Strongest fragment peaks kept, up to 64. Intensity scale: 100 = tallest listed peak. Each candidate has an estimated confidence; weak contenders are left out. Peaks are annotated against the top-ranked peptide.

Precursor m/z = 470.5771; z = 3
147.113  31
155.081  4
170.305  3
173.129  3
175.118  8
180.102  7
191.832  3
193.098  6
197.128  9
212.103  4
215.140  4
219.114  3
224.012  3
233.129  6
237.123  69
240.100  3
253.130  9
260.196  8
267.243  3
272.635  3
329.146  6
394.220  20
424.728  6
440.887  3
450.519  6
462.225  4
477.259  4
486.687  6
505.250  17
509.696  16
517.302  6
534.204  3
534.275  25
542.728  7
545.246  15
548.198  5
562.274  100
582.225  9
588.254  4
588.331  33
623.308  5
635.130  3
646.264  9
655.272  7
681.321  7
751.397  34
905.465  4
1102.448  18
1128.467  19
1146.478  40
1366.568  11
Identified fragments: y1 = 147.113 | GP internal = 155.081 | b4 2+ = 253.130 | y2 = 260.196 | b5-H2O 2+ = 272.635 | AEQ internal = 329.146 | y7 2+ = 424.728 | a4 = 477.259 | b4 = 505.250 | y4 = 517.302 | a5 = 534.275 | b5-NH3 = 545.246 | b5 = 562.274 | y5 = 588.331 | b11-H2O 2+ = 623.308 | y6 = 751.397 | y8 = 905.465
Plausible peptides:
* RYGQGPYAEQLK (confidence 0.99)
Formula: C63H96N18O19 | Precursor mass error: -0.3 ppm | Backbone bonds with an ion: 7 of 11 | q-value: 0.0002 | Protein: 26S proteasome regulatory subunit 7 (rpt-1, Q18787) | Residues: 37-48 | Species: Caenorhabditis elegans | Residues whose order the peaks leave open: R1-Q4, E9-Q10

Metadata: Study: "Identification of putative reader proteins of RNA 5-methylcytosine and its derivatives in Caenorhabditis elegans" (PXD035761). The origin of the sample is Caenorhabditis elegans. Sample details: material: whole worm lysate, RNA bait pulldown; time: gravid adult; medium: NGM plates with E. coli HB101. The protease used was trypsin. Data acquired on Q Exactive. Fragments with a clear isotope pattern were recalculated as singly charged ions.